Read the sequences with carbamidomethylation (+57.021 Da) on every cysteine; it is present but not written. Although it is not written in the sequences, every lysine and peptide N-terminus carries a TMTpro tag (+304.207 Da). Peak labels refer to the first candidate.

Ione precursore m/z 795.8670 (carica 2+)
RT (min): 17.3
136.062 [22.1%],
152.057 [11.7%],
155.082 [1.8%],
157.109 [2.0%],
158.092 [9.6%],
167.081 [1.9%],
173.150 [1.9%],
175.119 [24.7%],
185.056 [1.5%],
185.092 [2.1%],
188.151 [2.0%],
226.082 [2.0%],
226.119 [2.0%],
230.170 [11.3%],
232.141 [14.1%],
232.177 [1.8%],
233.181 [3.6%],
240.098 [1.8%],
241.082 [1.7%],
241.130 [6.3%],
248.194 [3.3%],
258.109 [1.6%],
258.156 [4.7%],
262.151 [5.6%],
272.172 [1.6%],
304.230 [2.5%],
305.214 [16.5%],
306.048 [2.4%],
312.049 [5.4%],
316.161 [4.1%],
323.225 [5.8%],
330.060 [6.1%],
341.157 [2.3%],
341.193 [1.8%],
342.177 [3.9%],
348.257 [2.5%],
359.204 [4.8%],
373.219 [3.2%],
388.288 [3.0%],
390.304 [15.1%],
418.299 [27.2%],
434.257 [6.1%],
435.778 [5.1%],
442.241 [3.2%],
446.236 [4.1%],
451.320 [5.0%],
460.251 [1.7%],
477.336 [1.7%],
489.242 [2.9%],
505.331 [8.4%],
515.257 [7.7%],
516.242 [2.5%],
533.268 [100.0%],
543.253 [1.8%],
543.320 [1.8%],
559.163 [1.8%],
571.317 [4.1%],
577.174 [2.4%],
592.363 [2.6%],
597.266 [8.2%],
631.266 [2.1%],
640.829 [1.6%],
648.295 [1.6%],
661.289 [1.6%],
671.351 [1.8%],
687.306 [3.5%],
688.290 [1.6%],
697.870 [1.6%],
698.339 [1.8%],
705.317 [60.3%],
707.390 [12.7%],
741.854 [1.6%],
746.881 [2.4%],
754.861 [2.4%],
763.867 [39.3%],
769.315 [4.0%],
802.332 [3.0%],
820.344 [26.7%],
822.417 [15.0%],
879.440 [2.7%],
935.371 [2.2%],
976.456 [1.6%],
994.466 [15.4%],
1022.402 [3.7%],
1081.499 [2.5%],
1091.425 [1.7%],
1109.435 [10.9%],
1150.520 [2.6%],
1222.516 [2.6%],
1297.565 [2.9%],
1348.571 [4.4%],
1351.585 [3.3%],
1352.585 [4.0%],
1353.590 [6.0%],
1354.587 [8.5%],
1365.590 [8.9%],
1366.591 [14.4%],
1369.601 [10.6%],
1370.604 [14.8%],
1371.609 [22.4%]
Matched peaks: 157.11 (y1-H2O) | 158.09 (y1-NH3) | 175.12 (y1) | 258.16 (y2-CH4SO) | 305.21 (tag ion) | 359.20 (y3-CH4SO) | 390.30 (a1) | 418.30 (b1) | 446.24 (y4-CH4SO) | 477.34 (a2) | 505.33 (b2) | 533.27 (y5-CH4SO) | 592.36 (b3) | 597.27 (y5) | 648.30 (y6-CH4SO) | 705.32 (y7-CH4SO) | 707.39 (b4) | 763.87 (precursor-CH4SO²⁺) | 769.32 (y7) | 820.34 (y8-CH4SO) | 822.42 (b5) | 879.44 (b6) | 935.37 (y9-CH4SO) | 976.46 (b7-H2O) | 994.47 (b7) | 1022.40 (y10-CH4SO) | 1081.50 (b8) | 1109.44 (y11-CH4SO) | 1150.52 (b9-H2O)
Rank 1: LSSDDGDSSTM[+15.9949]R, near certain
PTMs: oxidation on M11
Calculated monoisotopic mass: 1589.7164 Da
Matched intensity: 57%
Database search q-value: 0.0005
Order taken from the database: S9-M11

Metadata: The sample was prepared from Mus musculus. The sample: run type: fraction series; material: leukemia cells from xenograft; health: CRLF2-rearranged Ph-like B-cell acute lymphoblastic leukemia; treatment: ruxolitinib in vivo; extract: TiO2 phosphopeptide enrichment; mixed channels: ruxolitinib 0, 3, 7, 28, 56 days in two xenograft models; fraction: 7. Protease for the digest: trypsin. MS2 spectra: HCD, acquired on Q Exactive HF.